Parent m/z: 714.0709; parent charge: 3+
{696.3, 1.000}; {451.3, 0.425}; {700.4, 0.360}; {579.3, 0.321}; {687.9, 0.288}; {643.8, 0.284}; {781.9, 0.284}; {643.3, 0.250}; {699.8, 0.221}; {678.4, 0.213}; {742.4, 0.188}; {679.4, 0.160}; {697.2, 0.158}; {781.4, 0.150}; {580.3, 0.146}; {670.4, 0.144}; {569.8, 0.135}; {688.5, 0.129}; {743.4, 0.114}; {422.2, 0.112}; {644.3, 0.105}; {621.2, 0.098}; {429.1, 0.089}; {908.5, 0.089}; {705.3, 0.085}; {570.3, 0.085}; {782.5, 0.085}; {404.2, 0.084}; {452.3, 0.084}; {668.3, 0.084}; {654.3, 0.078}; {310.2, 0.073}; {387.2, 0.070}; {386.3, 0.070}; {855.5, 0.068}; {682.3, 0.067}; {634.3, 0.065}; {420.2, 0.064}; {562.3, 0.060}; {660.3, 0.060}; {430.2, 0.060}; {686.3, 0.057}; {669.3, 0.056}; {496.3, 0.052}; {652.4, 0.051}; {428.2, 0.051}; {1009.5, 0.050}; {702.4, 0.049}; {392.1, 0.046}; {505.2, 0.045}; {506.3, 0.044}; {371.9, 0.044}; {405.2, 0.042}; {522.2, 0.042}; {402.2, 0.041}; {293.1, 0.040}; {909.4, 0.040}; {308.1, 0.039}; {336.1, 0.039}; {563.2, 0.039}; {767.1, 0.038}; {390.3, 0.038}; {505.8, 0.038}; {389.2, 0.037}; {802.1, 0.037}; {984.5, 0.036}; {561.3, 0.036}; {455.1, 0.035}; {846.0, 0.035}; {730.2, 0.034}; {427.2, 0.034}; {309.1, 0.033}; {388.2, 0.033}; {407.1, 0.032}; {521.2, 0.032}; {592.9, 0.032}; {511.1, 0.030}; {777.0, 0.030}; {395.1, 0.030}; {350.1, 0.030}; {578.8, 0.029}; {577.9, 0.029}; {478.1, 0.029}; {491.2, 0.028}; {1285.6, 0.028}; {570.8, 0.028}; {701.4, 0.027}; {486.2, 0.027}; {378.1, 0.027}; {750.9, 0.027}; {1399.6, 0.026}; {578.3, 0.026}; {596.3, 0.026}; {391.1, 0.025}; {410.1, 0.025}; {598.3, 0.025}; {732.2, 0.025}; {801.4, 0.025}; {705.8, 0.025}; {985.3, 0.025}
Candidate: [TMTpro]-AYAGLGATFELYQK[TMTpro] - almost certain, 99%
Monoisotopic mass: 2139.1861 Da | Mass error: +2.2 ppm | Matched intensity: 28% | Cleavages seen: 9 of 13 | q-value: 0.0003 | Protein: Neutral metalloproteinase (KY5_2644, A0A291Q7R8) | Location: 114-127 | Precursor neutral mass: 2139.191 Da | Order taken from the database: A1-Y2, A3-G6
Peak annotations:
ion	m/z
y1	451.3
y2	579.3
b10^2+ or y8-H2O^2+	643.3
b11^2+	699.8
y3	742.4
b12^2+	781.4
y2 isotope	580.3
b9-H2O^2+	569.8
y3 isotope	743.4
b7	908.5
y1 isotope	452.3
y4	855.5
y8^2+	652.4
b8	1009.5
b7 isotope	909.4
y5	984.5
b2-H2O	521.2
b10	1285.6
y12^2+	801.4

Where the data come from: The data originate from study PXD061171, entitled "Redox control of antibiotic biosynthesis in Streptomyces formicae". Species sampled: Streptomyces formicae. The study examines how the formicamycin biosynthetic gene cluster in Streptomyces formicae is regulated by its pathway-specific regulators, including the redox-sensitive MarR-family repressor ForJ. Whole-cell proteomics compared wild type with a forJ deletion mutant grown on solid medium, using TMT16plex multiplexing with high-pH reversed-phase fractionation. The digest was prepared with trypsin. The fragmentation method was CID, and the measurements were made on Orbitrap Eclipse. Fragment masses are of low resolution, good to about 0.5 m/z.